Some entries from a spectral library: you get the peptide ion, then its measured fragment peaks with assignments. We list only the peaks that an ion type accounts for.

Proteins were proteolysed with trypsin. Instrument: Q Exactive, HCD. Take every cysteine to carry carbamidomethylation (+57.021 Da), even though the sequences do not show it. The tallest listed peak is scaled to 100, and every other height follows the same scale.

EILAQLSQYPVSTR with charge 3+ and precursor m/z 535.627
MZ 136.076 INT 35 "imm. Y";
MZ 169.133 INT 7 "int. PV-CO";
MZ 175.119 INT 7 "y(1)";
MZ 197.128 INT 11 "int. PV";
MZ 200.103 INT 5 "int. AQ";
MZ 215.139 INT 18 "a(2)";
MZ 216.099 INT 6 "int. SQ";
MZ 225.123 INT 5 "b(2)-H2O";
MZ 243.134 INT 6 "b(2)";
MZ 280.164 INT 23 "y(5) 2+";
MZ 313.188 INT 9 "int. LAQ";
MZ 338.208 INT 11 "b(3)-H2O";
MZ 356.221 INT 5 "b(3)";
MZ 363.199 INT 10 "y(3)";
MZ 409.246 INT 6 "b(4)-H2O";
MZ 427.256 INT 6 "b(4)";
MZ 462.267 INT 11 "y(4)";
MZ 537.301 INT 7 "b(5)-H2O";
MZ 555.311 INT 9 "b(5)";
MZ 559.319 INT 100 "y(5)";
MZ 722.386 INT 25 "y(6)";
MZ 850.444 INT 8 "y(7)";
MZ 937.464 INT 8 "y(8)"
Est. probability: 0.99